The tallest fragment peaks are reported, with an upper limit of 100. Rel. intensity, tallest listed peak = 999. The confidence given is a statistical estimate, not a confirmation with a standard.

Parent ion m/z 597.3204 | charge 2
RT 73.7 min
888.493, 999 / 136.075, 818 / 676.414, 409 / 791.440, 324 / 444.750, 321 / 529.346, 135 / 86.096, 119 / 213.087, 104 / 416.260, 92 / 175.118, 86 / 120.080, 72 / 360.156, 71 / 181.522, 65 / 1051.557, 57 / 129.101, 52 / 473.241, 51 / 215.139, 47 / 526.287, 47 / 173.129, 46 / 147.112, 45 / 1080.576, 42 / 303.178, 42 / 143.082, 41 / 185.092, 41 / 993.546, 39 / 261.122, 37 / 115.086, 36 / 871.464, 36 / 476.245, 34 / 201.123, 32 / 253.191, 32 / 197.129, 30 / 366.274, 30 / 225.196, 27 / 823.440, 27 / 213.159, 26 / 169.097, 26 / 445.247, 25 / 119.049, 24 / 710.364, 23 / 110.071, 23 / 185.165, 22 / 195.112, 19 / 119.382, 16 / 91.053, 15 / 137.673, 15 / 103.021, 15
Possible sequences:
  AAYPDFLIQR - 99%
Molecular formula: C56H84N14O15
Monoisotopic mass: 1192.6241 Da
Intensity explained: 83%
Protein: 3'-5' exonuclease domain-containing protein (TGME49_246970, S8ENK1)
Residues: 957-966
Taxon: Toxoplasma gondii
Measured neutral mass: 1192.626 Da
What each peak is: [(175.12, "y1+"), (303.18, "y2+"), (416.26, "y3+"), (529.35, "y4+"), (676.41, "y5+"), (791.44, "y6+"), (888.49, "y7+"), (444.75, "y7++"), (1051.56, "y8+"), (526.29, "y8++"), (143.08, "b2+"), (871.46, "y7-NH3+"), (115.09, "a2+"), (185.09, "PD-CO internal"), (213.09, "PD internal"), (261.12, "YP internal"), (360.16, "PDF internal"), (473.24, "PDFL internal"), (86.10, "imm(L/I)"), (120.08, "imm(F)"), (136.08, "imm(Y)")]

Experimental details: Source organism: Toxoplasma gondii ME49. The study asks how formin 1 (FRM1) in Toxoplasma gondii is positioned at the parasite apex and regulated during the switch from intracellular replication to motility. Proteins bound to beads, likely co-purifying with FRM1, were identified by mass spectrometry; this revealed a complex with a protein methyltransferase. Proteolytic enzyme: trypsin. Mass spectrometer: Orbitrap Eclipse.